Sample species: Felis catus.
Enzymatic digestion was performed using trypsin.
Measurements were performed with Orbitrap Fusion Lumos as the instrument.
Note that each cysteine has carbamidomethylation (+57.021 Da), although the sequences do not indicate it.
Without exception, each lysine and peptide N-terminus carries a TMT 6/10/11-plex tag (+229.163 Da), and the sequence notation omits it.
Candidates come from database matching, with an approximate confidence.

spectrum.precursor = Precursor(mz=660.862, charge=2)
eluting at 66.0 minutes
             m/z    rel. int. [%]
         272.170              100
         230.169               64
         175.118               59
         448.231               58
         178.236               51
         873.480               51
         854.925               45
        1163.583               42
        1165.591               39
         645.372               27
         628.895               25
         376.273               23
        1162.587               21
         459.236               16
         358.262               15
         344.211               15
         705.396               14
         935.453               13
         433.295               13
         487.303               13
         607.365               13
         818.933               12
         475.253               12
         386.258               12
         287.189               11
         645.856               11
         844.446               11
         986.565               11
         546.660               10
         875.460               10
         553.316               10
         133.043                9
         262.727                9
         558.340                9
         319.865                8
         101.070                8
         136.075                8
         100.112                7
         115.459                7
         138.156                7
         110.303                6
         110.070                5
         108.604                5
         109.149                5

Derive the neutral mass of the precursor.
Using (m/z − 1.00728) × 2, the mass is 1319.709 Da.

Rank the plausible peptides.
GVTSAIDLCR (firm, 99%)

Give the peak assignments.
133.043: imm(C(cam)), 175.118: y1, 230.169: whole tag, 287.189: b1, 358.262: a2, 386.258: b2, 448.231: y3, 487.303: b3, 645.372: b5, 873.480: b7, 935.453: y8, 986.565: b8

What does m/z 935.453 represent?
m/z 935.453 is y8: the last 8 residues (TSAIDLCR), charge 1+.